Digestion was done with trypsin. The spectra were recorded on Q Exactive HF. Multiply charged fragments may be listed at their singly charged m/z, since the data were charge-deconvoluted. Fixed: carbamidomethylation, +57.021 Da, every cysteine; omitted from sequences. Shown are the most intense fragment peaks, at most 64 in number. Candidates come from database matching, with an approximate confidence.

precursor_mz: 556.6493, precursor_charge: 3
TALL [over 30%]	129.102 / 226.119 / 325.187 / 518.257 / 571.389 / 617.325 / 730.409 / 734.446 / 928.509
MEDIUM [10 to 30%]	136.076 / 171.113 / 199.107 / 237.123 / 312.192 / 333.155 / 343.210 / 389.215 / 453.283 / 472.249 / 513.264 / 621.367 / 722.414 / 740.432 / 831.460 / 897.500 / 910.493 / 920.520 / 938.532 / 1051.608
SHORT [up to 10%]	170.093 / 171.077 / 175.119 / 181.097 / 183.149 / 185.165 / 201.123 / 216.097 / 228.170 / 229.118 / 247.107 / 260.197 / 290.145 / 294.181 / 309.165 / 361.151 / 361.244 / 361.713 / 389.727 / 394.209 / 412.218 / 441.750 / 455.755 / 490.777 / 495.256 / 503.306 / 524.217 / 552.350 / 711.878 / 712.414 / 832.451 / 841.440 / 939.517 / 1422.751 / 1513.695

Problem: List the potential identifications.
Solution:
1. KVPQVSTPTLVEVS[Formyl]R [fairly confident]

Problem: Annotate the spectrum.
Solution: y5+ at 617.33 | y4+ at 518.26 | y8+ at 928.51 | y6+ at 730.41 | internal PQ at 226.12 | internal VPQ at 325.19 | b9-H2O+ at 920.52 | b7+ at 740.43 | y3+ at 389.22 | y7+ at 831.46 | b9+ at 938.53 | b6-H2O+ at 621.37 | internal TP-CO at 171.11 | y8-H2O+ at 910.49 | b10+ at 1051.61 | internal TP at 199.11 | internal PQVST at 513.26 | b4+ at 453.28 | internal PTL at 312.19 | b7-H2O+ at 722.41 | y13-H2O+ at 1422.75 | b5+ at 552.35 | internal TP-H2O at 181.10 | b2+ at 228.17 | internal VE at 229.12 | internal PTL-H2O at 294.18 | internal PQVS at 412.22 | y2+ at 290.15 | y5++ at 309.17 | y13-H2O++ at 711.88 | y1+ at 175.12 | b7-H2O++ at 361.71 | y8-H2O++ at 455.76 | internal VE-CO at 201.12

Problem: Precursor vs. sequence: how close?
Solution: Compared with the calculated m/z (556.6491), the error amounts to +0.4 ppm.

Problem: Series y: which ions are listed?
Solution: y1, y2, y3, y4, y5, y6, y7 and y8.

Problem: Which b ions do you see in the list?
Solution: b2, b4, b5, b7, b9 and b10.

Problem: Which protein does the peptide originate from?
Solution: Albumin (ALB, P02769, Bos taurus), residues 437 to 451 (shared; other genes: 1).